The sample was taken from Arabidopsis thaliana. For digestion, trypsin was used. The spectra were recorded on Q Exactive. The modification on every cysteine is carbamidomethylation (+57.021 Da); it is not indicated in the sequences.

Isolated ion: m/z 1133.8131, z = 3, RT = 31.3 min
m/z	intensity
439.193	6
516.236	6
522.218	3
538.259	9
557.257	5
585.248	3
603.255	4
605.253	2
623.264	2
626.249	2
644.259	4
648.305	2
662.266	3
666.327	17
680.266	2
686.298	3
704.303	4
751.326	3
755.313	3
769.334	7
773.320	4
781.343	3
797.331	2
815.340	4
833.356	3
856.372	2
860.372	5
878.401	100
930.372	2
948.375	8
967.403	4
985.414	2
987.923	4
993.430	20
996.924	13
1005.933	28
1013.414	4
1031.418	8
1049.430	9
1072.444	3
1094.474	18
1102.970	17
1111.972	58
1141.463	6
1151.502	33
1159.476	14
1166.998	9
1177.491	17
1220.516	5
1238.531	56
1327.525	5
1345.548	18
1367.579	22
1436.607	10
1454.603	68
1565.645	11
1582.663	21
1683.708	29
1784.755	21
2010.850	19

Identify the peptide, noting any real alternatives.
ATDVESTEDTQPDPETTQSESGTDPDQFESR
Posterior probability: 0.99
Alternatives: none in contention

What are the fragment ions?
y4 at 538.259, y5 at 666.327, y6 at 781.343, y7 at 878.401, y8 at 993.430, y9 at 1094.474, y10 at 1151.502, y11 at 1238.531, y12 at 1367.579, y13 at 1454.603, y14 at 1582.663, y15 at 1683.708, y16 at 1784.755, y18 at 2010.850, y18++ at 1005.933, y20++ at 1111.972, b5 at 516.236, b6 at 603.255, b7 at 704.303, b8 at 833.356, b9 at 948.375, b10 at 1049.430, b11 at 1177.491, y5-H2O at 648.305, y11-H2O at 1220.516, y13-H2O at 1436.607, y14-NH3 at 1565.645, y18-H2O++ at 996.924, y20-H2O++ at 1102.970, y21-H2O++ at 1166.998, b6-H2O at 585.248, b7-H2O at 686.298, b8-H2O at 815.340, b9-H2O at 930.372, b10-H2O at 1031.418, b11-H2O at 1159.476, internal PETTQ at 557.257

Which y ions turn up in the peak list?
y4, y5, y6, y7, y8, y9, y10, y11, y12, y13, y14, y15, y16, y18 and y20.

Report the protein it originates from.
(thale cress) hypothetical protein (At3g12345, A0A384KES6), residues 33 to 63; the same sequence is also encoded elsewhere (other genes: 1).

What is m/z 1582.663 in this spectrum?
The annotation at m/z 1582.663 is y14, which stands for the last 14 residues (QSESGTDPDQFESR), charge 1+.

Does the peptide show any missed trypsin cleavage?
The peptide contains none.